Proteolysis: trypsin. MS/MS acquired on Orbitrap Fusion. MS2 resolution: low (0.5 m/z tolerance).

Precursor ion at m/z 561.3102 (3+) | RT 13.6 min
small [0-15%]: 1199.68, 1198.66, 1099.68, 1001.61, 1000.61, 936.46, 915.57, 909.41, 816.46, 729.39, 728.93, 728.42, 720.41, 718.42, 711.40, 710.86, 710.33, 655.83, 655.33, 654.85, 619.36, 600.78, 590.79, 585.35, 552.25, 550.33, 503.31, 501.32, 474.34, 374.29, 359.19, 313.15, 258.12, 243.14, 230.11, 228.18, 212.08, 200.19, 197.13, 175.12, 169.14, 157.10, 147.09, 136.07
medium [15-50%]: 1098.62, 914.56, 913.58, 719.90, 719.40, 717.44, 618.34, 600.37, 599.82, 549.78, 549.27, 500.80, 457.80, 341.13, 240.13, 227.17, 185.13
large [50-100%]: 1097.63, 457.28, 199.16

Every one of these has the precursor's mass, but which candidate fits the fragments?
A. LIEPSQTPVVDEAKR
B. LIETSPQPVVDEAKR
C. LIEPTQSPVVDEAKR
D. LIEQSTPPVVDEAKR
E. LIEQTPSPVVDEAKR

Answer: E

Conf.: 99%
Fragment ions:
- y(1), 175.12
- y(3), 374.29
- y(4), 503.31
- y(5), 618.34
- y(6), 717.44
- y(6) 2+, 359.19
- y(7), 816.46
- y(8), 913.58
- y(8) 2+, 457.28
- y(9), 1000.61
- y(9) 2+, 500.80
- y(10), 1097.63
- y(10) 2+, 549.27
- y(11), 1198.66
- y(11) 2+, 599.82
- y(13) 2+, 728.42
- b(2), 227.17
- b(5), 585.35
- y(1)-H2O, 157.10
- y(13)-H2O 2+, 719.40
- b(9)-H2O 2+, 474.34
- a(2), 199.16
- b(11) 2+ or y(11)-H2O 2+, 590.79
- b(12) 2+ or y(12)-H2O 2+, 654.85
- y(5) iso1, 619.36
- y(6) iso1, 718.42
- y(8) iso1, 914.56
- y(10) iso1, 1098.62
- y(11) iso1, 1199.68